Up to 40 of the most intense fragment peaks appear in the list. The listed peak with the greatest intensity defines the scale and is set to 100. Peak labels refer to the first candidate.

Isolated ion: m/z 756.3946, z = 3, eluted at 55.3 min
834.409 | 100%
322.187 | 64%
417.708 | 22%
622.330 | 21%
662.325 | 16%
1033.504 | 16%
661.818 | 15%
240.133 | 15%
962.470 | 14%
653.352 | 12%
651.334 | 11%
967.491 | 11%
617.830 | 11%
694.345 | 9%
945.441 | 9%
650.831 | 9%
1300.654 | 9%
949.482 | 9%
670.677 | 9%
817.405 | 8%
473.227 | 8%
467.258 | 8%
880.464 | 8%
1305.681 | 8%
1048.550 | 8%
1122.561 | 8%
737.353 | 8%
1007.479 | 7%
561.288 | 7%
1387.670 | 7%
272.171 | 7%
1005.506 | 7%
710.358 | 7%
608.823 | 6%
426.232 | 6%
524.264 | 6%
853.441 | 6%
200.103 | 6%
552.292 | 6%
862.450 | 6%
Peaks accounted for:
200.103 → int(AQ)
240.133 → b2-18
322.187 → y2
417.708 → y7^2
426.232 → b4
467.258 → int(PGLAQ)
473.227 → y8-17^2
524.264 → b10-17^2
552.292 → b11-18^2
561.288 → b11^2
608.823 → b12-18^2
617.830 → b12^2
622.330 → y5
650.831 → y12^2
651.334 → y12^2 M+1
653.352 → b13^2
670.677 → y19^3
694.345 → y13^2
737.353 → y6
817.405 → y15^2
834.409 → y7
862.450 → b8-18
880.464 → b8
945.441 → y8-17
949.482 → b9-18
962.470 → y8
967.491 → b9
1005.506 → y19^2
1033.504 → y9
1300.654 → y12
1305.681 → b13
1387.670 → y13
Possible identities:
1. EKPAHAFVSPGLAQPDGKDFR [0.90]
Chemical formula: C102H155N29O30
Mass error: +5.5 ppm
Backbone bonds with an ion: 12 of 20
From protein: Dipeptide ABC transporter (Dipeptide-binding lipoprotein) (BATR1942_04165, A0ABM5LVM4)
Taxon: Bacillus atrophaeus
Observed mass: 2266.162 Da

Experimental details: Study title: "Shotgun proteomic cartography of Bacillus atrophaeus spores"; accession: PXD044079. Organism(s): Bacillus atrophaeus ATCC 9372. Sample conditions: strain: ATCC 9372; material: spores; extract: SDS-PAGE single band, trypsin digest. Digest: trypsin. Spectra were acquired on Q Exactive HF.